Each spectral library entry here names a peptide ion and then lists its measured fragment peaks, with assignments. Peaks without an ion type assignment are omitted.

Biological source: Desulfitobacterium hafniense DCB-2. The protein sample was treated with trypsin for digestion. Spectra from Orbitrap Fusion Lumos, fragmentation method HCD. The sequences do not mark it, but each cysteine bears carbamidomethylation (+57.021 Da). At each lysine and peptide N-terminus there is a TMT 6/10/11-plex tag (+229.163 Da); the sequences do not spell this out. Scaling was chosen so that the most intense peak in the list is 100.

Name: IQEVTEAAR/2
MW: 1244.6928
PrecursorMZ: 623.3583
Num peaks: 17
102.06 7 imm E
158.09 17 y1-NH3
175.12 52 y1
229.13 7 y2-NH3
230.17 100 intact tag
315.26 18 a1
317.20 17 y3
343.26 13 b1
471.32 11 b2
600.36 23 b3
646.36 8 y6
699.43 9 b4
782.47 27 b5-H2O
800.48 8 b5
903.46 8 y8
911.51 23 b6-H2O
929.52 7 b6
Reliability: 99%